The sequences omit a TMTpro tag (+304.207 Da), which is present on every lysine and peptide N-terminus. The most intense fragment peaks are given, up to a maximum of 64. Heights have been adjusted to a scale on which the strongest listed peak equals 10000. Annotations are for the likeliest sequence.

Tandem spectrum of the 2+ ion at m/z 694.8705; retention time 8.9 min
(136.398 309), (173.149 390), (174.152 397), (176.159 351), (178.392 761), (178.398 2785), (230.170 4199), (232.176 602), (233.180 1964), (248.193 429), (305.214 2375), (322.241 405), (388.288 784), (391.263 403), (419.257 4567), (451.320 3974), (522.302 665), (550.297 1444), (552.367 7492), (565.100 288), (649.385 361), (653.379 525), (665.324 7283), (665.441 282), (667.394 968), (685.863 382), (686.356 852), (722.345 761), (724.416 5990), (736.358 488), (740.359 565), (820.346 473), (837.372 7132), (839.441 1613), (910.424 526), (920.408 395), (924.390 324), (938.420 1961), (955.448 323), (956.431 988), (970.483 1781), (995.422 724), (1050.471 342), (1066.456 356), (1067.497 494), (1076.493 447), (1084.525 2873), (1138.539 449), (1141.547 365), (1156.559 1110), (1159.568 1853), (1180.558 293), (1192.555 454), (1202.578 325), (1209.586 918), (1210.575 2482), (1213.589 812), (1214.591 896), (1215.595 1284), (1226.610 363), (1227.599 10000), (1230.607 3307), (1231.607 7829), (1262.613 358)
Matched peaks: y1 +K (451.320); y2 +T (552.367); y3 +D (667.394); y4 +G (724.416); y5 +D (839.441); y6 +M (970.483); b1 +N (419.257); b2 +M (550.297); b3 +D (665.324); b4 +G (722.345); b5 +D (837.372); b6 +T (938.420); y3-H2O (649.385); b5-NH3 (820.346); b6-H2O (920.408); a1 (391.263); a2 (522.302); a6 (910.424); parent-H2O++ (685.863); parent-NH3++ (686.356); tag ion (305.214)
Peptide call: NMDGDTK
Probability correct: 99%
Modified residues: only the fixed ones
Elemental formula: C45[13C]14H99N11[15N]4O20S
Theoretical neutral mass: 1387.7263 Da
Precursor mass error: +0.1 ppm
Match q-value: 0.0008
Protein match: Eukaryotic translation initiation factor 5A-1 (HYP2, P23301)
Position in protein: 104-110
Taxon: Saccharomyces cerevisiae
Cleavage: one end was not made by the enzyme
Residues the ladder does not order: none

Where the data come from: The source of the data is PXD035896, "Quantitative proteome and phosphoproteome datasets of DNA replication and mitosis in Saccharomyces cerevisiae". The biological material was derived from Saccharomyces cerevisiae. Recorded for this sample: strain: W303; material: cells; genotype: wild type; medium: YEPD (yeast extract, peptone, glucose); method: TMT isobaric labelling. Digestion: trypsin. The peptide ions were fragmented by HCD.